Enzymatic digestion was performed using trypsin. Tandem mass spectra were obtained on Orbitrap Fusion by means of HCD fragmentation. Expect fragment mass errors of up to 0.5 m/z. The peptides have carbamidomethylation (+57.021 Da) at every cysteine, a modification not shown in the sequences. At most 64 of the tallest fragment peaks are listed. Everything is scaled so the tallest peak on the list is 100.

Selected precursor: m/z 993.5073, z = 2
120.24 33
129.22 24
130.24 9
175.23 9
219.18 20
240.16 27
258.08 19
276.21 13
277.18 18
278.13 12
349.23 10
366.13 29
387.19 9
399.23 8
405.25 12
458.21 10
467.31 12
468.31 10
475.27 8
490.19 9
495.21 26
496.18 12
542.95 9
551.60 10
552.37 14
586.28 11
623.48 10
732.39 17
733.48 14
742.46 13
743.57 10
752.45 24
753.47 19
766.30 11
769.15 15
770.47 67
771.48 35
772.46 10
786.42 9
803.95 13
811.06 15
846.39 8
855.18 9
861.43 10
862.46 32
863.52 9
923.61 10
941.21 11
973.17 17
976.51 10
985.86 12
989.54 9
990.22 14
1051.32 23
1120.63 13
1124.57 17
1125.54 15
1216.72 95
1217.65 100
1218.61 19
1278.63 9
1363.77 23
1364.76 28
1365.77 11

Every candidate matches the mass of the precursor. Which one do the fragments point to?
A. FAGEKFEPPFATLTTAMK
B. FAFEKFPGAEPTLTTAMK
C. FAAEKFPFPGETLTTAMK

B fits best. Match counts for b and y ions: 8 for A, 16 for B and 6 for C.

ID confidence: very high, 99%
Ions assigned:
- y3, 349.23
- y8, 862.46
- y12, 1216.72
- y13, 1363.77
- b2, 219.18
- b3, 366.13
- b4, 495.21
- b5, 623.48
- b6, 770.47
- b10, 1124.57
- y1-H2O, 129.22
- b6-H2O, 752.45
- a4, 467.31
- a6, 742.46
- b6 iso1, 771.48
- y8 iso1, 863.52
- b10 iso1, 1125.54